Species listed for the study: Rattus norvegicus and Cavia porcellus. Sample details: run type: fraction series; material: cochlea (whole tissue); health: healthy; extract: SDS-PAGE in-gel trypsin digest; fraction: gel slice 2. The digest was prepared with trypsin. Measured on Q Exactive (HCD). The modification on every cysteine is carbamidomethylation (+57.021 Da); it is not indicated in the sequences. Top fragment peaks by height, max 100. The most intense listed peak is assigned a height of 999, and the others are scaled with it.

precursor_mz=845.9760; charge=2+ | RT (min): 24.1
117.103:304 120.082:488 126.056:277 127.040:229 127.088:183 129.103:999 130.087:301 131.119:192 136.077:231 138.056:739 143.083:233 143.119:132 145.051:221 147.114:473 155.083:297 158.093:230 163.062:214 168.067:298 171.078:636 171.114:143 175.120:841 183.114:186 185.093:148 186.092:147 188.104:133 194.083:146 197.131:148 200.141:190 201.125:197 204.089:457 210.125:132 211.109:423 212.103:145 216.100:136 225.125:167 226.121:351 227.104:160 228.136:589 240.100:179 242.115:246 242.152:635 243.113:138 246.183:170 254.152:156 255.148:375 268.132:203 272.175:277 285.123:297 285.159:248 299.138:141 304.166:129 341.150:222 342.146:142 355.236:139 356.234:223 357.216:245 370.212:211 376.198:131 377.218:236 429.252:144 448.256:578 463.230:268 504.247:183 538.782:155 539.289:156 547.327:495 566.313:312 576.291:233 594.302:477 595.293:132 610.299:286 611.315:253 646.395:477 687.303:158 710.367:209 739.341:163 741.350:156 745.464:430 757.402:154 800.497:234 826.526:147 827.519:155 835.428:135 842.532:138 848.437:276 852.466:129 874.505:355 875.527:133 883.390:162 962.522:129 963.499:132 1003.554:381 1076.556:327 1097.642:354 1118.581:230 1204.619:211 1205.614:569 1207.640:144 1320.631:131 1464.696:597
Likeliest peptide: LQQSHPLSANQIQVK
Posterior probability: 0.99
PTMs: none | Formula: C73H123N23O23 | Calculated monoisotopic mass: 1689.9162 Da
Interpreted peaks: 129.103 is y1-H2O, 130.087 is y1-NH3, 147.114 is y1, 225.125 is b2-NH3, 242.152 is b2, 246.183 is y2, 356.234 is y3-H2O, 357.216 is y3-NH3, 370.212 is b3, 538.782 is b10++, 566.313 is a5, 576.291 is b5-H2O, 594.302 is b5, 962.522 is b9, 1076.556 is b10, 1097.642 is y10, 1204.619 is b11
Further peaks fit a co-eluting peptide: VQGSDSDEEVVVATTR (2+), giving 175.120 is y1, 228.136 is b2, 285.159 is b3, 377.218 is y3, 448.256 is y4, 547.327 is y5, 646.395 is y6, 745.464 is y7, 874.505 is y8, 1003.554 is y9, 1118.581 is y10, 1205.614 is y11, 1320.631 is y12, 1464.696 is y14